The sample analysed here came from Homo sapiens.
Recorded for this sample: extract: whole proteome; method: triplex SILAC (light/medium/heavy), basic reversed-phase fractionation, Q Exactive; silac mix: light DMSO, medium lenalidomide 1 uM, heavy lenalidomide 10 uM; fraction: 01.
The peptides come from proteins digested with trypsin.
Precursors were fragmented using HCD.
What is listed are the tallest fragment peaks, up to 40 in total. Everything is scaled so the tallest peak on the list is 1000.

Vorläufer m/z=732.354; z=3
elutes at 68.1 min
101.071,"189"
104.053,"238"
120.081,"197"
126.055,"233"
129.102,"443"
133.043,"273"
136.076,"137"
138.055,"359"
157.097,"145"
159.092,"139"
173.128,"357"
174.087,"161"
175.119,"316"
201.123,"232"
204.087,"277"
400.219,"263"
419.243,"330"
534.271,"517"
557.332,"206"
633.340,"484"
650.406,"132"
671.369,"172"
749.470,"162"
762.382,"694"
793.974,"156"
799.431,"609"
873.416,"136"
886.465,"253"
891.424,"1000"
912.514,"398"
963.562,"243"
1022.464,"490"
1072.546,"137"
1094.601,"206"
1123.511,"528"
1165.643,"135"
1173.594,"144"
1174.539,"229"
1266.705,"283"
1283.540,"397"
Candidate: KVSELNQLC[+57.0215]TMEEVDMIR (confidence 0.99)
Explained intensity: 63%
Backbone bonds with an ion: 12 of 17
Taxon: Homo sapiens
Ion assignments:
101.071,"189" imm Q
104.053,"238" imm M
120.081,"197" none
126.055,"233" none
129.102,"443" none
133.043,"273" imm C(cam)
136.076,"137" none
138.055,"359" none
157.097,"145" none
159.092,"139" none
173.128,"357" none
174.087,"161" none
175.119,"316" y1
201.123,"232" none
204.087,"277" none
400.219,"263" b7(2+)
419.243,"330" y3
534.271,"517" y4
557.332,"206" b5
633.340,"484" y5
650.406,"132" none
671.369,"172" b6
749.470,"162" none
762.382,"694" y6
793.974,"156" none
799.431,"609" b7
873.416,"136" y7-H2O
886.465,"253" none
891.424,"1000" y7
912.514,"398" b8
963.562,"243" none
1022.464,"490" y8
1072.546,"137" b9
1094.601,"206" none
1123.511,"528" y9
1165.643,"135" none
1173.594,"144" b10
1174.539,"229" none
1266.705,"283" none
1283.540,"397" y10